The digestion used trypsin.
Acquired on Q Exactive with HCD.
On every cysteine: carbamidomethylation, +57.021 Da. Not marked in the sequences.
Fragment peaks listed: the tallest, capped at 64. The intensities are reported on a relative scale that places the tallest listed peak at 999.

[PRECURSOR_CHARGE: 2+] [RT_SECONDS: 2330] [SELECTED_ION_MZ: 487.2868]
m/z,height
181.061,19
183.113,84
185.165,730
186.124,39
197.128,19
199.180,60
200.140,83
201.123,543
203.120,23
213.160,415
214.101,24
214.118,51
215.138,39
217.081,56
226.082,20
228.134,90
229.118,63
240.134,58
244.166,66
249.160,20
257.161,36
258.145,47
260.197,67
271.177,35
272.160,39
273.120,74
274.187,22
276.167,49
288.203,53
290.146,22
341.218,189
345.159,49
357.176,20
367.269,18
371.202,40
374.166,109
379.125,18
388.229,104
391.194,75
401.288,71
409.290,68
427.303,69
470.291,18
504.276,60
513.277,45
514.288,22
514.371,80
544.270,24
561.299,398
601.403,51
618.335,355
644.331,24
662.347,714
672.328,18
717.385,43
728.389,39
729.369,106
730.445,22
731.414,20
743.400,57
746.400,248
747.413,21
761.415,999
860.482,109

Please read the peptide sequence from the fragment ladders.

Neutral precursor mass: 972.559 Da, from m/z 487.2868 at charge 2+.

y ladder, starting at 19.018 for water plus a proton, read from the C-terminus:
y2 290.146: +271.128 = a mass that would fit D + R
y3 391.194: +101.048 = T
y4 504.276: +113.082 = L/I
y5 561.299: +57.023 = G
y6 662.347: +101.048 = T
y7 761.415: +99.068 = V
y8 860.482: +99.067 = V
Subtracting the last y ion from MH+: 113.08 = L/I

From these steps alone: LVVTGLT{271.128}. L is written for L/I.

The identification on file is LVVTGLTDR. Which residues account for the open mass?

The gap of 271.128 is DR, calculated 271.128.
Calculated mass 972.560 Da; observed 972.559 Da.

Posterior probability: 99%
What each peak is:
* 183.113 = int. VT-H2O
* 185.165 = a2
* 197.128 = int. LT-H2O
* 201.123 = int. VT
* 213.160 = b2
* 215.138 = int. LT
* 217.081 = int. TD
* 240.134 = int. VTG-H2O
* 258.145 = int. VTG
* 272.160 = int. TGL
* 273.120 = y2-NH3
* 290.146 = y2
* 374.166 = y3-NH3
* 391.194 = y3
* 504.276 = y4
* 544.270 = y5-NH3
* 561.299 = y5
* 644.331 = y6-H2O
* 662.347 = y6
* 743.400 = y7-H2O
* 761.415 = y7
* 860.482 = y8
Probable second peptide in the scan: DLQMVNVR [z=2] - b2 229.118, y2 274.187, b3 357.176, y3 388.229, y5 618.335, y6 746.400